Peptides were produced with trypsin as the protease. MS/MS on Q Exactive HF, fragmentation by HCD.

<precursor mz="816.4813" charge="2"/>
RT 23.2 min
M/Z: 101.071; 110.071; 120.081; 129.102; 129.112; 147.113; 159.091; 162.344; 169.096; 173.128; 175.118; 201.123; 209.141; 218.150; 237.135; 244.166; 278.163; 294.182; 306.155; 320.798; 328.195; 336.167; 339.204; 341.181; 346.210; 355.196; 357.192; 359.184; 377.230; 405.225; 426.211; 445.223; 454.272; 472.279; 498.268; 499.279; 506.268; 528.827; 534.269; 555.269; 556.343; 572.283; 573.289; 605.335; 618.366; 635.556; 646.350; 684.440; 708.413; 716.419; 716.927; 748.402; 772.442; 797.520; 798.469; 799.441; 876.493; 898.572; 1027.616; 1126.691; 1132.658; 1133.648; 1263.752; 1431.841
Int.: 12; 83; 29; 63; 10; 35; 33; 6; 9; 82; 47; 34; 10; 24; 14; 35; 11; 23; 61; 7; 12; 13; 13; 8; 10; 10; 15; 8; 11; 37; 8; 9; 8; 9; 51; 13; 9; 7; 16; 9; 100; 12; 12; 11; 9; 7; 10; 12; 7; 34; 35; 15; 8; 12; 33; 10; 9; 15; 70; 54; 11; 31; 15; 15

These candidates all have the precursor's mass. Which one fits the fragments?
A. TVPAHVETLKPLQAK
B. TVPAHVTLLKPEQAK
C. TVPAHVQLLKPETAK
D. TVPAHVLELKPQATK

Final answer: A, TVPAHVETLKPLQAK.

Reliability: 90%
Annotation:
101.071 Q immonium
110.071 H immonium
129.102 y1-H2O
147.113 y1
169.096 int(PA)
173.128 a2
201.123 b2
209.141 int(HV-CO)
218.150 y2
237.135 int(HV)
306.155 int(PAH)
328.195 y3-H2O
339.204 int(PLQ)
346.210 y3
405.225 int(VPAH)
472.279 int(ETLK)
506.268 b5
534.269 int(PAHVE)
556.343 y5
605.335 b6
684.440 y6
716.419 y13^2
797.520 y7
898.572 y8
1027.616 y9
1126.691 y10
1263.752 y11
1431.841 y13